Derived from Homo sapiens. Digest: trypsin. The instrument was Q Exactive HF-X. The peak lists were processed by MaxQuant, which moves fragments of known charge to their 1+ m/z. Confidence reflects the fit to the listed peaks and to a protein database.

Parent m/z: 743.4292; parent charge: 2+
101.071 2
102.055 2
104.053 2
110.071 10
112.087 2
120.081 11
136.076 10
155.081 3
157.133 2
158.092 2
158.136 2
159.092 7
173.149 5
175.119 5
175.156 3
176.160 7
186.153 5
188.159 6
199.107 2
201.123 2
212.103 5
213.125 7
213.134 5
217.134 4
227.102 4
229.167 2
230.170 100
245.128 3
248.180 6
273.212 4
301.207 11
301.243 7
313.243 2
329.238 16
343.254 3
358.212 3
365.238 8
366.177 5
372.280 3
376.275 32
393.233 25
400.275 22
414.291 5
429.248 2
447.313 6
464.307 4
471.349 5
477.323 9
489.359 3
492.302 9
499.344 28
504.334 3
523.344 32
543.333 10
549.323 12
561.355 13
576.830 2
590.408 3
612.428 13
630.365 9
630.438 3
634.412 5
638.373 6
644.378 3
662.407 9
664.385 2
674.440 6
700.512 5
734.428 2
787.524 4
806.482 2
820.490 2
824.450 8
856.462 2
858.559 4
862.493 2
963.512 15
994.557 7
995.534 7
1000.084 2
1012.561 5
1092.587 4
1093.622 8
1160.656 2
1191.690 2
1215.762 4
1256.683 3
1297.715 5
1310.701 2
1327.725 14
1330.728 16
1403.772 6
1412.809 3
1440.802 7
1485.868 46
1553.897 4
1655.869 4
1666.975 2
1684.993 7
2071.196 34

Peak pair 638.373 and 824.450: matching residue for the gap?
It works out to 186.077, which fits tryptophan (W) (residue mass 186.079).

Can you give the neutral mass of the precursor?
It comes to 1484.844 Da, via (m/z − 1.00728) × 2.

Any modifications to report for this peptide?
Yes; a TMT 6/10/11-plex tag on the N-terminus and a TMT 6/10/11-plex tag on K8.

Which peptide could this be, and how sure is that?
[+229.1629]-YVGLWDFK[+229.1629] (confidence 0.99)

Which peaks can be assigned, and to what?
  120.08 immonium F
  136.08 immonium Y
  159.09 immonium W
  230.17 whole tag
  365.24 a1+
  376.28 y1+
  393.23 b1+
  464.31 a2+
  492.30 b2+
  523.34 y2+
  549.32 b3+
  634.41 a4+
  638.37 y3+
  662.41 b4+
  734.43 precursor-H2O++
  824.45 y4+
  963.51 b6+
  994.56 y6+
  1093.62 y7+

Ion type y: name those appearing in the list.
y1, y2, y3, y4, y6 and y7.

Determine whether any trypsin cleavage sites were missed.
Missed sites: 0.